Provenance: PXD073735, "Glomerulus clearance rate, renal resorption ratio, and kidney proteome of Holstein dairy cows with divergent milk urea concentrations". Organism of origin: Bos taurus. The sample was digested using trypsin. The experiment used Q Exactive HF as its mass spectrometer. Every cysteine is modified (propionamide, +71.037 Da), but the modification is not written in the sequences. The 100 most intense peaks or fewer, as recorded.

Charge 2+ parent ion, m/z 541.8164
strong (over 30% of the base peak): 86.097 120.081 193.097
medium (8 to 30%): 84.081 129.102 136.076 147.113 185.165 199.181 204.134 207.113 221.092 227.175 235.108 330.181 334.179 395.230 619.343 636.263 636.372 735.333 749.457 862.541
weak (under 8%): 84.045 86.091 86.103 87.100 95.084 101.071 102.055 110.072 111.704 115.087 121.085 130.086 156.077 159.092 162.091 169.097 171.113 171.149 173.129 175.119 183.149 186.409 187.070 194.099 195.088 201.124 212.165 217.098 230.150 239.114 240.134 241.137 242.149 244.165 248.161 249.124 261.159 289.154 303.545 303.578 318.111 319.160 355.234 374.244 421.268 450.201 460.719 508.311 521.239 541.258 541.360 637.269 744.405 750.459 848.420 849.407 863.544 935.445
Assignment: GYLLQIFTK [firm, 99%]
Mods: none; Elemental formula: C53H83N11O13; Matched intensity: 66%; Bonds covered: 7 of 8; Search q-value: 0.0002; Protein match: 4-hydroxyphenylpyruvate dioxygenase (HPD, Q5EA20); Protein positions: 330-338; Species: Bos taurus; Neutral mass: 1081.618 Da; Residues the ladder does not order: G1-Y2
Identified fragments: 84.05 Imm-Q-NH3, 84.08 Imm-K-NH3, 86.10 Imm-L/I, 87.10 Imm-L/I isotope, 101.07 Imm-Q, 120.08 Imm-F, 121.09 Imm-F isotope, 129.10 y1-H2O, 130.09 y1-NH3, 136.08 Imm-Y, 147.11 y1, 193.10 a2, 194.10 a2 isotope, 199.18 internal LL-CO, 221.09 b2, 227.18 internal LL, 230.15 y2-H2O, 242.15 internal LQ, 248.16 y2, 249.12 internal FT, 261.16 internal IF, 334.18 b3, 355.23 internal LLQ, 395.23 y3, 508.31 y4, 619.34 y5-NH3, 636.37 y5, 749.46 y6, 750.46 y6 isotope, 862.54 y7, 863.54 y7 isotope